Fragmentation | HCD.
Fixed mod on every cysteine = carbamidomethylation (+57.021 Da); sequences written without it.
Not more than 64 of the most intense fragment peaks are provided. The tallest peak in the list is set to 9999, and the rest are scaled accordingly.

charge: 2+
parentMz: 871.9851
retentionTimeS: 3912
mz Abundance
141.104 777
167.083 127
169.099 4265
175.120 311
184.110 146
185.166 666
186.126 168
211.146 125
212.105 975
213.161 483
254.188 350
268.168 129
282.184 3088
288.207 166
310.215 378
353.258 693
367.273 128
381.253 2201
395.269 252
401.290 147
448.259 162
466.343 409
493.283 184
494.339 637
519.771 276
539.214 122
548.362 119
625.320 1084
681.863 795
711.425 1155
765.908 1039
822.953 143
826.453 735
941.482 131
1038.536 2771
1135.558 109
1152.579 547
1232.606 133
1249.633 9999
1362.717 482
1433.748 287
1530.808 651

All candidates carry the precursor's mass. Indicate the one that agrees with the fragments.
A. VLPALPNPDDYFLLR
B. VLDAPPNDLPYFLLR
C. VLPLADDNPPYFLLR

A fits best.

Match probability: 0.99
Identified fragments: 1249.633 is y10 | 169.099 is internal-PA | 282.184 is internal-LPA | 1038.536 is y8 | 381.253 is b4 | 711.425 is y5 | 625.320 is y10(2+) | 765.908 is y13(2+) | 212.105 is internal-PN | 681.863 is y11(2+) | 141.104 is internal-PA-CO | 826.453 is y6 | 353.258 is a4 | 185.166 is a2 | 1530.808 is y13 | 494.339 is b5 | 1152.579 is y9 | 213.161 is b2 | 1362.717 is y11 | 466.343 is a5 | 310.215 is b3 | 175.120 is y1 | 1433.748 is y12 | 519.771 is y8(2+) | 395.269 is internal-LPAL | 493.283 is internal-PALPN | 288.207 is y2 | 401.290 is y3 | 184.110 is internal-PN-CO | 1232.606 is y10-NH3 | 941.482 is y7 | 211.146 is internal-LP | 539.214 is internal-PNPDD | 548.362 is y4 | 1135.558 is y9-NH3